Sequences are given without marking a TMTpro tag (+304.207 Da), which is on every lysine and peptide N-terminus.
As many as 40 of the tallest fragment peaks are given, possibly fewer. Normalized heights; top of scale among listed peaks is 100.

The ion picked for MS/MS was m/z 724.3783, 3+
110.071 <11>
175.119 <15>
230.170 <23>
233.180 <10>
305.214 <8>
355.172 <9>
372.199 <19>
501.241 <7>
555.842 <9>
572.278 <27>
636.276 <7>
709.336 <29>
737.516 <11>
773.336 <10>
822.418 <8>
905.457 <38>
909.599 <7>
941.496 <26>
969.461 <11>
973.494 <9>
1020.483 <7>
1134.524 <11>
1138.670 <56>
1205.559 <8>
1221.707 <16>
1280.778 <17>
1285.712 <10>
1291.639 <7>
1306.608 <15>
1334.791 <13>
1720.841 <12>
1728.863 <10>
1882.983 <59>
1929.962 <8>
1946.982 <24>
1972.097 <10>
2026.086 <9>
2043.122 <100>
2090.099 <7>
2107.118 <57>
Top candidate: KTANDM[+15.9949]IHAENM[+15.9949]R
Confidence: confident
Competing matches: n/a
Mods: oxidation on M6 and oxidation on M12
Precursor mass error: +0.5 ppm
Intensity explained: 36%
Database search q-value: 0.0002
Stretches of unproven order: T2-A3, N4-D5, A9-M12
Ion assignments:
110.071 <11> = Imm-H
175.119 <15> = y1
230.170 <23> = none
233.180 <10> = none
305.214 <8> = whole tag
355.172 <9> = none
372.199 <19> = y3-CH4SO
501.241 <7> = y4-CH4SO
555.842 <9> = none
572.278 <27> = y5-CH4SO
636.276 <7> = y5
709.336 <29> = y6-CH4SO
737.516 <11> = b1
773.336 <10> = y6
822.418 <8> = y7-CH4SO
905.457 <38> = none
909.599 <7> = b3
941.496 <26> = none
969.461 <11> = y8-CH4SO
973.494 <9> = none
1020.483 <7> = none
1134.524 <11> = none
1138.670 <56> = b5
1205.559 <8> = none
1221.707 <16> = b6-CH4SO
1280.778 <17> = none
1285.712 <10> = b6
1291.639 <7> = none
1306.608 <15> = none
1334.791 <13> = b7-CH4SO
1720.841 <12> = none
1728.863 <10> = none
1882.983 <59> = none
1929.962 <8> = none
1946.982 <24> = none
1972.097 <10> = none
2026.086 <9> = none
2043.122 <100> = none
2090.099 <7> = none
2107.118 <57> = none

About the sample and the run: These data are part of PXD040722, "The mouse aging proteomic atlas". The sample originates from Mus musculus. Experimental condition: strain: C57BL/6J; genotype: wild type; mixed in run: ages 6, 15, 24 and 30 months. The proteins had been digested by trypsin. The mass spectrometer was Orbitrap Fusion Lumos.